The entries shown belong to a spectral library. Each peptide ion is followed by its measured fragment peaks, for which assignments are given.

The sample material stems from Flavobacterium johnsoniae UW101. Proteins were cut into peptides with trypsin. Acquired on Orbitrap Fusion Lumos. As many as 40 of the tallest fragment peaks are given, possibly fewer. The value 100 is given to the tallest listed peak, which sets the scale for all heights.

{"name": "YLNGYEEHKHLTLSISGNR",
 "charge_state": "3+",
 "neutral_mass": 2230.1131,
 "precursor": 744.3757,
 "mz_values": [1225.695, 1116.487, 1111.542, 1108.516, 1098.472, 1097.602, 1034.528, 987.445, 977.987, 977.421, 969.476, 968.985, 960.963, 960.543, 920.964, 892.956, 892.454, 858.373, 847.460, 810.924, 746.410, 736.344, 730.276, 725.429, 699.412, 681.881, 652.327, 633.329, 546.297, 454.265, 436.253, 433.214, 341.181, 335.134, 277.154, 272.170, 261.122, 255.144, 249.159, 175.118],
 "intensity_values": [20, 9, 10, 8, 7, 67, 17, 8, 100, 10, 35, 7, 9, 34, 35, 14, 10, 13, 58, 13, 35, 7, 7, 26, 15, 9, 13, 29, 9, 11, 13, 14, 12, 7, 27, 11, 12, 44, 95, 11],
 "annotation": ["y11", "", "", "", "", "y10", "y18 2+", "", "y17 2+", "", "y17-NH3 2+", "y17-H2O 2+", "", "y9", "y16 2+", "y15 2+ iso1", "y15 2+", "", "y8", "y14 2+", "y7", "", "", "", "", "y12 2+", "y17 3+", "y6", "y5", "", "", "y4", "", "int. NGY", "b2", "", "", "", "a2", "y1"]}
Confidence in the match: confident, 99%